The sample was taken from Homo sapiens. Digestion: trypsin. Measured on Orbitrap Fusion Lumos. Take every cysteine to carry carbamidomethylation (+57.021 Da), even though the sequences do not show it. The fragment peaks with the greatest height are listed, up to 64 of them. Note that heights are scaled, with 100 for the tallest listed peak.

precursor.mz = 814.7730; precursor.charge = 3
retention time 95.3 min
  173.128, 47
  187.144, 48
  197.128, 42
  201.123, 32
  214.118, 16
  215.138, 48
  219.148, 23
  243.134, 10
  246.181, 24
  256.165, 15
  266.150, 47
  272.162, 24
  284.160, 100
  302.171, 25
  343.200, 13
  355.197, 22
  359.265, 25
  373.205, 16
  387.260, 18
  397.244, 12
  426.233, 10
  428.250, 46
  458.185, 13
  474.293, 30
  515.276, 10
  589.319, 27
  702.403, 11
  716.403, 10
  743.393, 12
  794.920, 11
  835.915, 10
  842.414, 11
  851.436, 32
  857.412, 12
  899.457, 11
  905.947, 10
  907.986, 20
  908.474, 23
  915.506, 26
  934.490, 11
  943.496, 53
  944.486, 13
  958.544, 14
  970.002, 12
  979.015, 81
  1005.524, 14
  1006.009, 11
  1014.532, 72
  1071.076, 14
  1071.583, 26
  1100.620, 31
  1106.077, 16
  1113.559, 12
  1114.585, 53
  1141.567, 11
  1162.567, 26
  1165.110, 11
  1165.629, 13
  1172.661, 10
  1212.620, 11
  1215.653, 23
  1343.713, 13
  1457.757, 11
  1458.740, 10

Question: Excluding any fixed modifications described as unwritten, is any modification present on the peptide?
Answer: Negative.

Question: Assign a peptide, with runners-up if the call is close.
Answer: LTSLAAALDENKDGKVNIDDLVK
Confidence: very strong
Next best: none

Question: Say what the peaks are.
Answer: 173.128 (internal SL-CO) | 187.144 (a2) | 197.128 (b2-H2O) | 201.123 (internal SL) | 214.118 (internal VN) | 215.138 (b2) | 246.181 (y2) | 256.165 (internal LAA) | 272.162 (internal SLA) | 284.160 (b3-H2O) | 302.171 (b3) | 343.200 (internal SLAA) | 359.265 (y3) | 373.205 (internal TSLA) | 397.244 (b4-H2O) | 458.185 (internal NIDD) | 474.293 (y4) | 589.319 (y5) | 702.403 (y6) | 743.393 (y21+++) | 851.436 (y15++) | 899.457 (y16-NH3++) | 907.986 (y16++) | 915.506 (y8) | 934.490 (y17-H2O++) | 943.496 (y17++) | 970.002 (y18-H2O++) | 979.015 (y18++) | 1005.524 (y19-H2O++) | 1006.009 (y19-NH3++) | 1014.532 (y19++) | 1071.076 (y20++) | 1071.583 (y20++ M+1) | 1100.620 (y10) | 1106.077 (y21-NH3++) | 1114.585 (y21++) | 1165.110 (y22++) | 1215.653 (y11)